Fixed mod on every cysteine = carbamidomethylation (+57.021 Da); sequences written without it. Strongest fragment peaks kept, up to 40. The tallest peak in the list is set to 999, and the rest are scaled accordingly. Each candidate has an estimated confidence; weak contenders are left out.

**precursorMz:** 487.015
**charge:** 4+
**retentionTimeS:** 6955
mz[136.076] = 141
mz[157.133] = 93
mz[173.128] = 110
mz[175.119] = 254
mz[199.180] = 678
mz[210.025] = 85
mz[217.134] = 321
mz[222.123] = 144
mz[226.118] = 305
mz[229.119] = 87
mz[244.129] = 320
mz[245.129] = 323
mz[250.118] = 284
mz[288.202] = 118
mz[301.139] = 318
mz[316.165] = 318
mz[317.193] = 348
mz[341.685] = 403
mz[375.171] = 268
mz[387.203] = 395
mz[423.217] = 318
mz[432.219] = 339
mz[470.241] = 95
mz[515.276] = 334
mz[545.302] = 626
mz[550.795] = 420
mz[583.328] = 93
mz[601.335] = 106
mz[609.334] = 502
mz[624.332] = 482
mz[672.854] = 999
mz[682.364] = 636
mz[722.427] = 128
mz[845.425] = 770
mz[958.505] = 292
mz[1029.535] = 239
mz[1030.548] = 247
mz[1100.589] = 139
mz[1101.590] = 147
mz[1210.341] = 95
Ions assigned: 175.12: y1; 317.19: y3; 432.22: y4; 545.30: y5; 682.36: y6; 341.69: y6^2; 845.43: y7; 423.22: y7^2; 958.51: y8; 1029.54: y9; 515.28: y9^2; 1100.59: y10; 550.80: y10^2; 624.33: y11^2; 672.85: y12^2; 601.34: b5; 583.33: b5-18; 199.18: a2; 217.13: PF-28 internal; 229.12: LD internal; 244.13: DK internal; 245.13: PF internal; 316.17: PFA internal; 375.17: DKM internal; 387.20: PFAA internal; 136.08: Imm-Y; 1030.55: y9 M+1; 1101.59: y10 M+1
Sequence: ILDKMPFAAIYHIDAAR (99%)
PTMs: none | Calculated monoisotopic mass: 1944.0291 Da | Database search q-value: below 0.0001 | Source protein: mRNA-decapping enzyme 1 (dcap-1, Q9N363) | Observed mass: 1944.031 Da | Residues whose order the peaks leave open: I1-M5

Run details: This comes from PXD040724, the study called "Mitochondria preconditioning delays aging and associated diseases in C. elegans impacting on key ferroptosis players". Species sampled: Caenorhabditis elegans. Experimental condition: material: whole worms; extract: tryptic digest of worm lysate. Proteins were proteolysed with trypsin. Note that the instrument was Q Exactive.